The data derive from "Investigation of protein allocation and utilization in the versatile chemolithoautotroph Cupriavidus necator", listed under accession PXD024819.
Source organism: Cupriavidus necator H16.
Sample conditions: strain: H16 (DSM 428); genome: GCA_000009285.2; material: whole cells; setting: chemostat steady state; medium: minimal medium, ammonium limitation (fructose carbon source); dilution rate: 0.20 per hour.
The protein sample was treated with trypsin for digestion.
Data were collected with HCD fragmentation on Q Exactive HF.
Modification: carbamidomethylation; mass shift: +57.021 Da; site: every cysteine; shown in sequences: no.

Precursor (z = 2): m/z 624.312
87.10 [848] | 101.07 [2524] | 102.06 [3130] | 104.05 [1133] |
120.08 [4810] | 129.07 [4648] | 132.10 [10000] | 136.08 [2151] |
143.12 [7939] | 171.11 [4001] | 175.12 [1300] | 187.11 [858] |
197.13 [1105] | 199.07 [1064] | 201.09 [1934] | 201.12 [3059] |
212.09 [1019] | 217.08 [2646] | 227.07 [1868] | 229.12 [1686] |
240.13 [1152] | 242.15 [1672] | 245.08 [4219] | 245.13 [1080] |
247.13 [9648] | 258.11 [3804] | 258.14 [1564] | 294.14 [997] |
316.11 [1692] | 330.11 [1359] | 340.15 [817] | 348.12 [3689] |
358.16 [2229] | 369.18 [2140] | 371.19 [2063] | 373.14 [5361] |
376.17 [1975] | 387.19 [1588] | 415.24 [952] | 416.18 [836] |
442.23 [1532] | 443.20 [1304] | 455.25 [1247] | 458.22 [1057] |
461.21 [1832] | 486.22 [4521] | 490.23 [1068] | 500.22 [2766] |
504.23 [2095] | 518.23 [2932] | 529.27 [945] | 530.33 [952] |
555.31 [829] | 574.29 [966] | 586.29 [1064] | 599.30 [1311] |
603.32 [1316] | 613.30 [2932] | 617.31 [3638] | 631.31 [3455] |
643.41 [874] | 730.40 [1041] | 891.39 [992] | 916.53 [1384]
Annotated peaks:
- y1, 132.10
- y2, 247.13
- y3, 376.17
- y5, 504.23
- y6, 617.31
- y7, 730.40
- b2, 171.11
- b3, 258.14
- b4, 387.19
- b5, 518.23
- b6, 631.31
- y2-H2O, 229.12
- y3-H2O, 358.16
- y5-H2O, 486.22
- y6-H2O, 599.30
- b3-H2O, 240.13
- b4-H2O, 369.18
- b5-H2O, 500.22
- b6-H2O, 613.30
- a2, 143.12
- a5, 490.23
- a6, 603.32
- int GA-CO, 101.07
- int GA, 129.07
- int SE-H2O, 199.07
- int AE, 201.09
- int IS, 201.12
- int SE, 217.08
- int ED-H2O, 227.07
- int LGA, 242.15
- int ED, 245.08
- int ML, 245.13
- int GAE, 258.11
- int AED, 316.11
- int SEM-H2O, 330.11
- int SEM, 348.12
- int LGAE, 371.19
- int GAED, 373.14
- int MLLG, 415.24
- int ISEM, 461.21
- imm. E, 102.06
- imm. M, 104.05
ID: GISEMLLGAEDL (confidence 99%)
Mods: none
Chemical formula: C53H90N12O20S
Calculated mass: 1246.6115 Da
Bond coverage: 9 of 11
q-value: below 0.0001
Neutral mass: 1246.609 Da
Residues the ladder does not order: G1-I2, G8-A9